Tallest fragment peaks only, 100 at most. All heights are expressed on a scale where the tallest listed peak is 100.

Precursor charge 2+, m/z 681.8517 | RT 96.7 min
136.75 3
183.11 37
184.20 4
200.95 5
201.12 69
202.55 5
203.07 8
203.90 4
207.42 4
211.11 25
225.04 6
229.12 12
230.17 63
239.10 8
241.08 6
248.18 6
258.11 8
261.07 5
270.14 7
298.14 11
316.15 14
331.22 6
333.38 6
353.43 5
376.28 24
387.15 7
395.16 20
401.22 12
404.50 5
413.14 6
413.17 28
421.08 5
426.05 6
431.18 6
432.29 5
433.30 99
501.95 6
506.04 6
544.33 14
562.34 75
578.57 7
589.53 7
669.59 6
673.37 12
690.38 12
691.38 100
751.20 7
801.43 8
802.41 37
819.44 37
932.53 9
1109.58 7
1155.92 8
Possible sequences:
- EVSDLQEEGK(+229.16) (0.99)
Calculated mass: 1361.6877 Da | Matched intensity: 75% | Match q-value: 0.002 | Measured neutral mass: 1361.689 Da
Marked peaks:
- y4, 691.38
- y2, 433.30
- y3, 562.34
- a2, 201.12
- intact tag, 230.17
- y5-NH3, 802.41
- y5, 819.44
- b4-H2O, 413.17
- b2-H2O, 211.11
- y1, 376.28
- y3-H2O, 544.33
- b3, 316.15
- y5-H2O^2+, 401.22
- b2, 229.12
- y4-H2O, 673.37
- b3-H2O, 298.14
- y6, 932.53
- internal QE, 258.11
- internal SD, 203.07
- y5-H2O, 801.43
- internal QEE, 387.15
- b4, 431.18

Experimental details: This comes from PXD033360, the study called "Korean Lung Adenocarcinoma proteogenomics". The material is from Homo sapiens. Conditions of this sample: material: lung tissue; clinical group: never-smoker lung adenocarcinoma without EGFR or ALK alteration; extract: tryptic peptides, high-pH reversed-phase fraction, global proteome; fraction: 14. The digesting enzyme was trypsin. Instrument: Q Exactive (fragmentation by HCD).